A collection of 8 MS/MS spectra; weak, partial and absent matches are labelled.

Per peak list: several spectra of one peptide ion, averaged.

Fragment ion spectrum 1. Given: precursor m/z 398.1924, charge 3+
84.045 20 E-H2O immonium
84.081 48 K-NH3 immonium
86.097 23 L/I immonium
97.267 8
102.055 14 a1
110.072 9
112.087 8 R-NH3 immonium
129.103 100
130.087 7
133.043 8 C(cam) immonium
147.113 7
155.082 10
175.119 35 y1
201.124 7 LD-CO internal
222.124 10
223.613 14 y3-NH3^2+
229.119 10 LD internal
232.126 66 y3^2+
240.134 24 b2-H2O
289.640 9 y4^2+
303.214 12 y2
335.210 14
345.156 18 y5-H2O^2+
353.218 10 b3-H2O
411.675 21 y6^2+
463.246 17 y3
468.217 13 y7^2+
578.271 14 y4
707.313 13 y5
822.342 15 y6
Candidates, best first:
1) EKLDEDC(cam)KR (prob. 99%)
PTMs: carbamidomethylation on C7
Residues whose order the peaks leave open: E1-K2

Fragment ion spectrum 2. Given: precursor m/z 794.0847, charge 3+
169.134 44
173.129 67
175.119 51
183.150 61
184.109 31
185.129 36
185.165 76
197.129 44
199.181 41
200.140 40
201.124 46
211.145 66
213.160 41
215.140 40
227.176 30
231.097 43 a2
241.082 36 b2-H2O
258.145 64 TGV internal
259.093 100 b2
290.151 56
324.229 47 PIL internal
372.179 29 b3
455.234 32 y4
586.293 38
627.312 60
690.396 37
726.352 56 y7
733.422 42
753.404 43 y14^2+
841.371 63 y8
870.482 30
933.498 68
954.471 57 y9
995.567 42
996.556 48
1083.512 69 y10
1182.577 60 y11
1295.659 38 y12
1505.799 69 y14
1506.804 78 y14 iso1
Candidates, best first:
1) EELFTGVVPILVELDGDVNGHK (prob. 90%)
PTMs: none
Residues whose order the peaks leave open: F4-V8, P9-I10, G16-V18, N19-K22

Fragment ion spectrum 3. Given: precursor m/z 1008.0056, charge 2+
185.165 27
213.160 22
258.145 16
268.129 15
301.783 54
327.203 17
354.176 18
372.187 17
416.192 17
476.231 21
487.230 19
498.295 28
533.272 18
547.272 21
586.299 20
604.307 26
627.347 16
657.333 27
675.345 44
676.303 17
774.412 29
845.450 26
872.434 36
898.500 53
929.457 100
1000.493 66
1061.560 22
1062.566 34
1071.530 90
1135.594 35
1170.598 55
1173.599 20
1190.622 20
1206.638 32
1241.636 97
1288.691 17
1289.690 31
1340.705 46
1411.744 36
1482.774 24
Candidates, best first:
1) DSLGATLQELQLDGDVNAR (prob. 60%)
2) HFQQWLNSLWQEKDR (prob. 15%)
3) none of these (prob. 25%)
The evidence is split between these peptides.

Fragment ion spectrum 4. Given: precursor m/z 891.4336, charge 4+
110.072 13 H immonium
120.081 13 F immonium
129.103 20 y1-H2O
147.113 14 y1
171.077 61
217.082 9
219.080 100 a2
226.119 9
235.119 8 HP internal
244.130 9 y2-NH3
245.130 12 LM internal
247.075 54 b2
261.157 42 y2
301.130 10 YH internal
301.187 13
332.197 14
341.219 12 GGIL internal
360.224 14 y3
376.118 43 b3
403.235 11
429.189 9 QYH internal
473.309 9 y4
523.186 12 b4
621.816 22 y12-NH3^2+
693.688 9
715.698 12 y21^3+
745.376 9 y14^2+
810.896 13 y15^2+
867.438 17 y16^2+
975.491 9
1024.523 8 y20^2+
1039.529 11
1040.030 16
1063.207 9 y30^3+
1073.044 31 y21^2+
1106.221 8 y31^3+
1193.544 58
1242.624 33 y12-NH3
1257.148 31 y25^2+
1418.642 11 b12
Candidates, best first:
1) DMEFVQYHPTGLPGSGILMTEGC(cam)RGEGGILVNK (prob. 90%)
PTMs: carbamidomethylation on C23
Residues whose order the peaks leave open: D1-M2, V5-H8, P9-L12, G14-I17, T20-I29

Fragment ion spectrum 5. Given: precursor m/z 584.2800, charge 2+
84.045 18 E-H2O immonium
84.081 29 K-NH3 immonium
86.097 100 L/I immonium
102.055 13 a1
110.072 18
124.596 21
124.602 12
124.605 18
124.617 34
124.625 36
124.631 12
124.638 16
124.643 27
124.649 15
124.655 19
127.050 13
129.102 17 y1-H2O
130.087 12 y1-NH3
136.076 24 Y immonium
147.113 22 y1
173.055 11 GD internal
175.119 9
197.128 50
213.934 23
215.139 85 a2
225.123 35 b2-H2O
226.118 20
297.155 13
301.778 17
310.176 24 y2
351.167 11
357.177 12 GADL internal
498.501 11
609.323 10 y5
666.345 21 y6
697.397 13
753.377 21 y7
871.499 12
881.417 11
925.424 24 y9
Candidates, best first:
1) ELGDSGADLYK (prob. 99%)
PTMs: none
Residues whose order the peaks leave open: E1-L2, G3-D4, A7-L9

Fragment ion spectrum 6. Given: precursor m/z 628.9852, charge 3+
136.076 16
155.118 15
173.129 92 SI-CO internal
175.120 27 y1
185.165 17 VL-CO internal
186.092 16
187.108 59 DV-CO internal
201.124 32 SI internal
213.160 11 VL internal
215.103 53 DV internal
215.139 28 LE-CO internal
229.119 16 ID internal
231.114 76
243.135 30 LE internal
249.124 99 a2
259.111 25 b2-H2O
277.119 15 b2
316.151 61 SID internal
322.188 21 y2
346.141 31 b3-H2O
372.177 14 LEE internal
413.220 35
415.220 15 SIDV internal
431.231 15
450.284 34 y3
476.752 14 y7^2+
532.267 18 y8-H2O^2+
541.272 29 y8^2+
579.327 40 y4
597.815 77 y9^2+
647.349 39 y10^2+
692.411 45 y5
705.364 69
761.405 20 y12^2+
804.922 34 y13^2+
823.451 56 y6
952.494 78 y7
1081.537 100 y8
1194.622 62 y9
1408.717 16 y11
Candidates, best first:
1) EFSIDVLEEMLEKFR (prob. 99%)
PTMs: none
Residues whose order the peaks leave open: E1-F2

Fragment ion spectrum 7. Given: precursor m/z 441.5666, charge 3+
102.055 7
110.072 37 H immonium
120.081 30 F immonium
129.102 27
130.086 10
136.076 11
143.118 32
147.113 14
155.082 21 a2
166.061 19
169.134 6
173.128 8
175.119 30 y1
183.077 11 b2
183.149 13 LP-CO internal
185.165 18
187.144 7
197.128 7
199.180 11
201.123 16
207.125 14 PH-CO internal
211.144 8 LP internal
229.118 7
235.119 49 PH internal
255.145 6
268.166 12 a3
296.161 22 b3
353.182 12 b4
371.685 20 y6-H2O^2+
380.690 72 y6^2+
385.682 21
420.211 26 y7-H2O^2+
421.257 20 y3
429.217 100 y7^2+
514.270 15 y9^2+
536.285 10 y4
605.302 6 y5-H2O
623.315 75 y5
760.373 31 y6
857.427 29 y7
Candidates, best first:
1) E(pyro)ALGLPHSDVFR (prob. 99%)
PTMs: cyclisation to pyroglutamate on E1
Residues whose order the peaks leave open: E1-A2, V10-F11

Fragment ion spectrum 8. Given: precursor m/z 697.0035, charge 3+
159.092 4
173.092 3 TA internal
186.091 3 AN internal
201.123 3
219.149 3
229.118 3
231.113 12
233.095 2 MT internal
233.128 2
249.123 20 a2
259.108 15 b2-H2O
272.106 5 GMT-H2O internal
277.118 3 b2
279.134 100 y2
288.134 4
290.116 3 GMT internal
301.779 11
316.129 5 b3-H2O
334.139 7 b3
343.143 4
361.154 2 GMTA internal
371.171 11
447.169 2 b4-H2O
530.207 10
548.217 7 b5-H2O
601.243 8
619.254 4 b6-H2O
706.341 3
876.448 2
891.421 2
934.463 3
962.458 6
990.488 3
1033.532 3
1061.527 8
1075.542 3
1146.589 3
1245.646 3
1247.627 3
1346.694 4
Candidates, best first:
1) EFGMTAIANGIAHHGGFVPY (prob. 60%)
2) none of these (prob. 40%)

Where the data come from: The biological material was derived from Escherichia coli. Dissociation method: HCD.